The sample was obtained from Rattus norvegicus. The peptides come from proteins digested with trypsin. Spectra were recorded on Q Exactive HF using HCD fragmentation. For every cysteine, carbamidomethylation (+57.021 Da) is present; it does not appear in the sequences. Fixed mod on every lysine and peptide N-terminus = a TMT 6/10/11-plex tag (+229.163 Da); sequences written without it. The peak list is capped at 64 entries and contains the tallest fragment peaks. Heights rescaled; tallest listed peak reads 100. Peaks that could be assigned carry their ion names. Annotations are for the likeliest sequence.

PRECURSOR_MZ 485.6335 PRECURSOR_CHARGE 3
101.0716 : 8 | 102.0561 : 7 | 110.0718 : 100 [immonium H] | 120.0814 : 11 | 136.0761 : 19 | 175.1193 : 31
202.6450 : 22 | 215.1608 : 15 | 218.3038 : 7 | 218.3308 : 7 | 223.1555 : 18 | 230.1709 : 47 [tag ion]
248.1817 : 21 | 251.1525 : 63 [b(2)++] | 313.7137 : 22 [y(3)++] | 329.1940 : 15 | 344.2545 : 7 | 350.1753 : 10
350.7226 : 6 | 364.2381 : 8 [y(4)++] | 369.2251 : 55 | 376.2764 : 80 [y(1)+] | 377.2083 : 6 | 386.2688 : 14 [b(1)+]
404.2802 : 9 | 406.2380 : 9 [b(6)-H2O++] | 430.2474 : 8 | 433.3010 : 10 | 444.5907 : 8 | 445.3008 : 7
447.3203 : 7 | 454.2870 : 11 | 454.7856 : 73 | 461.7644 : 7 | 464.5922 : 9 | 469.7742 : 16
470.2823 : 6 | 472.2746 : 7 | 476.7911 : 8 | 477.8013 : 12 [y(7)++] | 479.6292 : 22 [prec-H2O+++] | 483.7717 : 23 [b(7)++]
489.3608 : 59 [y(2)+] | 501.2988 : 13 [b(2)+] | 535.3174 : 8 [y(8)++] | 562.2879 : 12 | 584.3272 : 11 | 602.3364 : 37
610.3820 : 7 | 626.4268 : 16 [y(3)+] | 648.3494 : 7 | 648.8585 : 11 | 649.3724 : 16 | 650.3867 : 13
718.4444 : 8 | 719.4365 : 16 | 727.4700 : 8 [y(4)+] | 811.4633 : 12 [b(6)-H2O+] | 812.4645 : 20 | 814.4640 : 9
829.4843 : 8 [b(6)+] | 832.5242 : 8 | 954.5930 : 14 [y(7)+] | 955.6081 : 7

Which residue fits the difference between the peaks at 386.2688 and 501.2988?
A residue mass of 115.0269, that of asparagine (N) with deamidation, matches the observed gap of 115.0300.

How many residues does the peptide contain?
Peptide length = 9 residues.

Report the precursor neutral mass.
The m/z less the proton mass (1.00728), all multiplied by 3, is 1453.879 Da.

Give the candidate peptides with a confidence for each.
RN(deam)GAVTHIK (prob. 98%)

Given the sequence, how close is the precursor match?
Referenced to the computed m/z of 485.6330, the error is +1.1 ppm.

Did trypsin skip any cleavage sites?
Missed sites: 1, after R1.